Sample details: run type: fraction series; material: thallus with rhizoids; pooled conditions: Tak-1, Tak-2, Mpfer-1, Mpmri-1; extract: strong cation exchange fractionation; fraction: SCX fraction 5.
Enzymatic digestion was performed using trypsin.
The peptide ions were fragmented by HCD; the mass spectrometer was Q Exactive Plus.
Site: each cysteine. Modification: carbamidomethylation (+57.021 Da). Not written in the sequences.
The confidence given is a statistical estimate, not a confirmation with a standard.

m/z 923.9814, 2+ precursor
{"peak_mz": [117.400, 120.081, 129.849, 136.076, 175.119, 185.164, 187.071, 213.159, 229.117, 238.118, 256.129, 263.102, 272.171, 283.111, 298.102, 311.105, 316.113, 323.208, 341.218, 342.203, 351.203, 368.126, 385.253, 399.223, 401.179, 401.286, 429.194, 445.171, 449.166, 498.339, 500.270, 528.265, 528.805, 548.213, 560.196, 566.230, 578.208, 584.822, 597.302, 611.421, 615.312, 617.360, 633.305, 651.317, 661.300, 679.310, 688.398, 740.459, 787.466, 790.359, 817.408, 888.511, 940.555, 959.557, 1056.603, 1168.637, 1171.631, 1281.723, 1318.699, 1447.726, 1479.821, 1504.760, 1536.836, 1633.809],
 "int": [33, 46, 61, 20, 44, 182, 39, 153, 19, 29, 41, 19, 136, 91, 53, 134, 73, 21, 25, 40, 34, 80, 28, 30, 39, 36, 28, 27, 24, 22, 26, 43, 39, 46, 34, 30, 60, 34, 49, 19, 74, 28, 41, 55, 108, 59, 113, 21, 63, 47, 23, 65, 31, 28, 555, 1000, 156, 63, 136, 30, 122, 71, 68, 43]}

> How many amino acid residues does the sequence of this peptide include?
It has 16 residues.

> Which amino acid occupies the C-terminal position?
R, arginine.

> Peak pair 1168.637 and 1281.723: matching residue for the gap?
The distance between the peaks is 113.086, which fits the residue mass of leucine or isoleucine (L/I), 113.084.

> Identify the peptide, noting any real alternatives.
M[+15.9949]YGPTIPMAEEILIPR
Confidence: fairly confident

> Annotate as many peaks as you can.
136.076: immonium Y, 175.119: y1, 238.118: int(GPT-H2O), 256.129: int(GPT), 272.171: y2, 283.111: a2, 311.105: b2, 368.126: b3, 385.253: y3, 401.179: b4-CH4SO, 498.339: y4, 548.213: b5-H2O, 566.230: b5, 584.822: y10++, 611.421: y5, 615.312: b6-CH4SO, 651.317: a6, 661.300: b6-H2O, 679.310: b6, 740.459: y6, 1168.637: y10, 1281.723: y11, 1479.821: y13, 1536.836: y14
Likely interfering peptide: LVEGEFDPATVATDIIR (2+), giving 213.159: b2, 342.203: b3, 399.223: b4, 401.286: y3, 528.265: b5, 617.360: y5, 688.398: y6, 787.466: y7, 790.359: b7, 888.511: y8, 1056.603: y10, 1171.631: y11, 1318.699: y12, 1504.760: y14, 1633.809: y15